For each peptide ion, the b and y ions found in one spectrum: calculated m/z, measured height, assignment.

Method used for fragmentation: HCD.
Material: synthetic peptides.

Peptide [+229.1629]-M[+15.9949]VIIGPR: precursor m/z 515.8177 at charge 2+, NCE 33
175.119 100 y1
272.172 24 y2
329.193 54 y3
377.206 54 b1
442.277 65 y4
476.274 57 b2
555.361 43 y5
589.358 86 b3
654.430 95 y6
702.442 81 b4
759.464 59 b5

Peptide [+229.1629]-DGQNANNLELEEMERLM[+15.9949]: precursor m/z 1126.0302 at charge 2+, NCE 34
166.053 9 y1
279.137 9 y2
345.197 100 b1
402.219 23 b2
435.238 9 y3
530.277 40 b3
644.320 56 b4
695.321 11 y5
715.357 37 b5
824.364 12 y6
829.400 35 b6
943.443 44 b7
953.407 5 y7
986.965 60 b15++
1043.507 21 b16++
1056.527 28 b8
1066.491 7 y8
1185.570 53 b9
1195.533 5 y9
1298.654 18 b10
1427.696 16 b11
1536.703 5 y12
1556.739 9 b12

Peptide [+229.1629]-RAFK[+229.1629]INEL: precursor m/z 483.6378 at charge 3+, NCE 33
132.102 100 y1
193.639 73 b1++
229.158 33 b2++
302.692 13 b3++
375.187 33 y3
386.271 20 b1
481.321 80 b4++
537.863 87 b5++
594.885 100 b6++
604.377 20 b3
659.406 80 b7++

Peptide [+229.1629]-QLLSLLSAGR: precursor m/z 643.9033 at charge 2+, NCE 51
175.119 51 y1
232.140 11 y2
303.178 10 y3
358.229 100 b1
390.210 11 y4
471.313 61 b2
503.294 7 y5
584.397 43 b3
616.378 4 y6
671.429 50 b4
703.410 7 y7
784.513 6 b5
816.494 4 y8
929.578 4 y9

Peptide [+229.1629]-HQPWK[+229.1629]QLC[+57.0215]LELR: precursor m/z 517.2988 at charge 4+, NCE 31
175.119 12 y1
184.118 6 b1++
248.147 56 b2++
288.203 39 y2
296.674 14 b3++
345.684 5 y5++
367.229 87 b1
379.231 44 b5+++
389.714 11 b4++
402.226 2 y6++
417.246 19 y3
421.917 72 b6+++
459.612 24 b7+++
492.285 2 y9+++
495.288 100 b2
512.955 8 b8+++
524.636 34 y10+++
530.330 35 y4
550.650 2 b9+++
568.342 37 b5++
593.664 4 b10+++
631.359 2 b11+++
632.372 21 b6++
644.884 91 y8++
688.914 7 b7++
690.360 88 y5
737.924 24 y9++
768.929 4 b8++
786.450 68 y10++
803.444 40 y6
931.503 29 y7

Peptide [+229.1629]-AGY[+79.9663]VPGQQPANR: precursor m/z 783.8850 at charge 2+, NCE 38
175.119 68 y1
289.162 16 y2
301.207 61 b1
358.229 33 b2
360.199 5 y3
434.225 3 y8++
457.252 100 y4
585.310 23 y5
601.258 82 b3
700.327 99 b4
713.369 10 y6
770.390 7 y7
797.380 3 b5
854.401 18 b6
867.443 89 y8
966.512 16 y9
982.460 25 b7
1110.518 24 b8
1266.563 14 y11

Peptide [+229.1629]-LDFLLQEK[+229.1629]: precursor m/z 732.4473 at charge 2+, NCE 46
343.254 16 b1
376.276 19 y1
458.281 100 b2
505.318 11 y2
605.350 42 b3
633.377 9 y3
718.434 24 b4
746.461 6 y4
831.518 7 b5
859.545 2 y5
959.576 2 b6
1006.613 1 y6

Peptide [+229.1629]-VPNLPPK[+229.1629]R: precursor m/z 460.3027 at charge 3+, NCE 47
175.119 38 y1
315.218 2 y3++
329.239 100 b1
363.745 15 y4++
420.287 3 y5++
426.291 5 b2
477.308 2 y6++
525.835 23 y7++
540.334 53 b3
629.430 6 y3
653.418 7 b4
726.482 15 y4
839.566 2 y5
953.609 3 y6
1050.662 3 y7

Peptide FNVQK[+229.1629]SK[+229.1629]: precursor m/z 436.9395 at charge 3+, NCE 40
262.119 100 b2
361.187 7 b3
376.276 86 y1
410.786 89 y3++
463.308 93 y2
474.816 99 y4++
524.350 56 y5++
581.371 19 y6++

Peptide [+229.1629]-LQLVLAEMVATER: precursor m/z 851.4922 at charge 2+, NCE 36
175.119 69 y1
304.162 7 y2
343.254 89 b1
405.209 5 y3
471.313 100 b2
476.246 21 y4
584.397 70 b3
683.465 88 b4
706.355 35 y6
796.549 47 b5
835.398 22 y7
867.586 34 b6
906.435 57 y8
996.629 69 b7
1019.519 79 y9
1118.587 67 y10
1127.670 33 b8
1226.738 19 b9
1231.672 56 y11
1297.775 9 b10
1359.730 75 y12
1527.865 7 b12

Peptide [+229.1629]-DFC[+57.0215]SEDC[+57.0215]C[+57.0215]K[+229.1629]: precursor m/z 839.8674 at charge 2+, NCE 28
345.197 55 b1
376.276 16 y1
492.266 21 b2
536.306 12 y2
652.296 20 b3
667.772 2 y8++
696.337 100 y3
739.328 8 b4
811.364 27 y4
868.371 22 b5
940.407 9 y5
983.398 67 b6
1027.439 13 y6
1143.428 4 b7
1187.469 10 y7
1303.459 3 b8
1334.538 15 y8

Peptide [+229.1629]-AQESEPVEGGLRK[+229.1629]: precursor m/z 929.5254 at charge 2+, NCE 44
301.207 100 b1
376.276 85 y1
429.266 74 b2
532.377 8 y2
542.837 13 y8++
558.308 64 b3
645.341 43 b4
645.461 4 y3
650.875 2 y10++
702.482 4 y4
741.891 2 b12++
759.504 53 y5
774.383 49 b5
888.546 5 y6
970.504 7 b7
987.615 4 y7
1084.668 47 y8
1099.547 7 b8
1300.742 12 y10
1326.674 2 b11
1429.785 3 y11
1557.843 2 y12

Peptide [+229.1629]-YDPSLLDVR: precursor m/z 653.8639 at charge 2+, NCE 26
175.119 8 y1
274.187 100 y2
393.234 3 b1
508.260 45 b2
692.345 2 b4
799.467 31 y7
805.429 2 b5
914.494 2 y8
918.513 2 b6
1033.540 59 b7
1132.609 3 b8

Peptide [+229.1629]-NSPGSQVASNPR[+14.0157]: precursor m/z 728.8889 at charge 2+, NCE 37
189.135 42 y1
286.187 54 y2
344.213 100 b1
431.245 98 b2
558.299 31 y5
800.410 58 b6
899.478 26 b7
970.516 30 b8
1026.533 86 y10
1113.565 38 y11
1171.590 31 b10